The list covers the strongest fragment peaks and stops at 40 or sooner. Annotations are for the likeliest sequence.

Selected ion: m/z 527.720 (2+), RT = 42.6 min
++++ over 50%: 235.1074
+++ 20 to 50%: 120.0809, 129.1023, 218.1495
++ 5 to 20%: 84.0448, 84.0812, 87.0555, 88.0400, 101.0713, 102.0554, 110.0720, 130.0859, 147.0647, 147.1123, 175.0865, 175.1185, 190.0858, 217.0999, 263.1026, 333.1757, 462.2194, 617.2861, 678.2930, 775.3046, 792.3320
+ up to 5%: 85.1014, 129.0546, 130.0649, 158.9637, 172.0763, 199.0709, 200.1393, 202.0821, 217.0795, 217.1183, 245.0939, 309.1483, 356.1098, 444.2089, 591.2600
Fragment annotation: 147.11 (y1+), 218.15 (y2+), 333.18 (y3+), 462.22 (y4+), 591.26 (y5+), 678.29 (y6+), 792.33 (y7+), 263.10 (b2+), 129.10 (y1-H2O+), 130.09 (y1-NH3+), 200.14 (y2-H2O+), 444.21 (y4-H2O+), 775.30 (y7-NH3+), 245.09 (b2-H2O+), 88.04 (a1+), 235.11 (a2+), 199.07 (internal SE-H2O), 202.08 (internal NS), 217.08 (internal SE), 84.04 (imm. E-H2O), 84.08 (imm. K-NH3), 87.06 (imm. N), 102.06 (imm. E), 120.08 (imm. F)
Likeliest peptide: DFNSEEDAK
Confidence: secure
Matched intensity: 76%; Bond coverage: 7 of 8; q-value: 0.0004; From protein: Nucleolin (NCL, P19338); Protein positions: 616-624; Protein's organism: Homo sapiens; Peptide ends: one end was not made by the enzyme

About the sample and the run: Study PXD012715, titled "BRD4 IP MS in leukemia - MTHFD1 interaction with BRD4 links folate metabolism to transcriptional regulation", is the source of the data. Organism(s): Homo sapiens. Recorded for this sample: material: nuclear extract of leukemia cells; treatment: anti-BRD4 pull-down; extract: BRD4 immunopurification, on-bead digest. The protease here was trypsin. These are HCD spectra acquired on Q Exactive.